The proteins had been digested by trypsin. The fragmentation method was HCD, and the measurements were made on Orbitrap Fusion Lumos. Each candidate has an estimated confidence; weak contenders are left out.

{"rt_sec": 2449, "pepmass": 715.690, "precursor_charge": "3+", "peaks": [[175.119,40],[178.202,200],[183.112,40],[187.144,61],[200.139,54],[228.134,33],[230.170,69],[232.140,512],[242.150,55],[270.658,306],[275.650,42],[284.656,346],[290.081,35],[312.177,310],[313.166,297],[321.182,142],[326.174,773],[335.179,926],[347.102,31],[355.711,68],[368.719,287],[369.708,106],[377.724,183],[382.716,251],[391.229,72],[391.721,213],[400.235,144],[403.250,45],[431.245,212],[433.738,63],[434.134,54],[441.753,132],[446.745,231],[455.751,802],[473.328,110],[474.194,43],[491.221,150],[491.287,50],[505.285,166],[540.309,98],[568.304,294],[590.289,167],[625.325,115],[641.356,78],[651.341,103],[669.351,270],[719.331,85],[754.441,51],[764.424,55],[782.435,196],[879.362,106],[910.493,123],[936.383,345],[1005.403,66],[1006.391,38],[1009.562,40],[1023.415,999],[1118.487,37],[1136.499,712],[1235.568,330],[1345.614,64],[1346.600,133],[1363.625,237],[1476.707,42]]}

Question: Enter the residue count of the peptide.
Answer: Its length is 19 residues.

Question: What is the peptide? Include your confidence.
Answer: [+229.1629]-GGSHTIQVISGC[+57.0215]EVGSDGR
Conf.: confident, 99%

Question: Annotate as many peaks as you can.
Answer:
m/z 1023.415: y10+
m/z 335.179: b5++
m/z 455.751: b7++
m/z 326.174: b5-H2O++
m/z 1136.499: y11+
m/z 232.140: y2+
m/z 284.656: b4++
m/z 936.383: y9+
m/z 1235.568: y12+
m/z 568.304: b4+
m/z 669.351: b5+
m/z 382.716: b6-H2O++
m/z 1363.625: y13+
m/z 446.745: b7-H2O++
m/z 391.721: b6++
m/z 431.245: b3+
m/z 782.435: b6+
m/z 590.289: y6+
m/z 505.285: b8++
m/z 491.221: y5+
m/z 1346.600: y13-NH3+
m/z 910.493: b7+
m/z 879.362: y8+
m/z 651.341: b5-H2O+
m/z 540.309: a4+
m/z 719.331: y7+
m/z 641.356: a5+
m/z 230.170: intact tag
m/z 1005.403: y10-H2O+
m/z 1345.614: y13-H2O+
m/z 242.150: internal IQ
m/z 764.424: b6-H2O+
m/z 434.134: internal SGC[+57.0215]E
m/z 200.139: internal QV-CO
m/z 754.441: a6+
m/z 403.250: a3+
m/z 474.194: y5-NH3+
m/z 275.650: b4-H2O++
m/z 1476.707: y14+
m/z 1009.562: b8+
m/z 175.119: y1+
m/z 1006.391: y10-NH3+
m/z 1118.487: y11-H2O+
m/z 290.081: internal C[+57.0215]E
m/z 228.134: internal QV
m/z 347.102: internal GC[+57.0215]E

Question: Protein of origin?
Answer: H-2 class I histocompatibility antigen, K-B alpha chain (H2-K1, P01901), residues 111 to 129 (shared; other genes: 2).